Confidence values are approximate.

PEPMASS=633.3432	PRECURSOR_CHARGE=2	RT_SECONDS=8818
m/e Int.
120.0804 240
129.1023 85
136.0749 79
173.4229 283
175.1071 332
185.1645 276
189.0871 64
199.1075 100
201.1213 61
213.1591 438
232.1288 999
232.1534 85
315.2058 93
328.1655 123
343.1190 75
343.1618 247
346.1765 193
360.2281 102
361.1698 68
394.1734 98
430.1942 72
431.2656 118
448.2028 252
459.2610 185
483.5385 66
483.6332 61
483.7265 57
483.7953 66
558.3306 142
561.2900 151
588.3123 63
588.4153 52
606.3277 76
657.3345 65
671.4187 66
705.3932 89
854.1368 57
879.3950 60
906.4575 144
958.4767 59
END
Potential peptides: no confident match
Observed mass: 1264.672 Da

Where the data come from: Anaerobic cultures treated 4 h with 50 µM urolithin M6 or DMSO; cells pelleted, PBS-washed, sonicated in Tris/NaCl lysis buffer with protease inhibitors; soluble proteins analysed by untargeted LC-MS/MS on an Orbitrap Fusion. Sample conditions: material: cell lysate; treatment: vehicle (DMSO); time: 4 h. The proteins underwent trypsin digestion. Analysis was carried out on Orbitrap Fusion.